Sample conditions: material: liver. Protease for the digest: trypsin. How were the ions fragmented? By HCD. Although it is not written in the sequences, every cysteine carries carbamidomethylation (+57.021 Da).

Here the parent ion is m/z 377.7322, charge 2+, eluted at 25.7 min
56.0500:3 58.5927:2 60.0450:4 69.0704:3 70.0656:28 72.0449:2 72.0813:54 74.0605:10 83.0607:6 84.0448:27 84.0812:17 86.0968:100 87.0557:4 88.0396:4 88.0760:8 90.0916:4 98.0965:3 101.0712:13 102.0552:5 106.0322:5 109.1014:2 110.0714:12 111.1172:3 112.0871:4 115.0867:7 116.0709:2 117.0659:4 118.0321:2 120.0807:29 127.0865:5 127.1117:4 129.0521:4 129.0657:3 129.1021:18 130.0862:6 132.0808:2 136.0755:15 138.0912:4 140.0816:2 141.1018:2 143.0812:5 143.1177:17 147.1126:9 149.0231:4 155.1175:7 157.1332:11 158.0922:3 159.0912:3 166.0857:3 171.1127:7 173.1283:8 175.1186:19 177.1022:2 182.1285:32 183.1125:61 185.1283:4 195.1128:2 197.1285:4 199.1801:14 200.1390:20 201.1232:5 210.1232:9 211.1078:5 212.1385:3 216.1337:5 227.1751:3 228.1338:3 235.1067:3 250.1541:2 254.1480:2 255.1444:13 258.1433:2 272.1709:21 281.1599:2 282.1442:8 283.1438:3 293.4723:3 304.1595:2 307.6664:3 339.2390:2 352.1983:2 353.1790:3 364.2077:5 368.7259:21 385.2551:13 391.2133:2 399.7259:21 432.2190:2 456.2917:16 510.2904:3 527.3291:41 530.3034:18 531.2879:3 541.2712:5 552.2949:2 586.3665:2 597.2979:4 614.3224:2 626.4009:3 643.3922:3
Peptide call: QVAALPR 99%
Modifications: none
Theoretical neutral mass: 753.4497 Da
Precursor error: +0.2 ppm
Intensity explained: 51%
Bonds covered: 6 of 6
Termini: one end was not made by the enzyme
Residues whose order the peaks leave open: none
Fragment ions: 175.12 -> y(1) +R, 272.17 -> y(2) +P, 385.26 -> y(3) +L, 456.29 -> y(4) +A, 527.33 -> y(5) +A, 626.40 -> y(6) +V, 228.13 -> b(2) +QV, 158.09 -> y(1)-NH3, 255.14 -> y(2)-NH3, 210.12 -> b(2)-H2O, 211.11 -> b(2)-NH3, 281.16 -> b(3)-H2O, 282.14 -> b(3)-NH3, 352.20 -> b(4)-H2O, 353.18 -> b(4)-NH3, 101.07 -> a(1), 200.14 -> a(2), 368.73 -> precursor-H2O++, 115.09 -> int AA-CO, 143.08 -> int AA, 143.12 -> int VA-CO, 157.13 -> int AL-CO, 171.11 -> int VA, 185.13 -> int AL, 70.07 -> immonium P, 72.08 -> immonium V, 84.04 -> immonium Q-NH3, 86.10 -> immonium L/I, 112.09 -> immonium R-NH3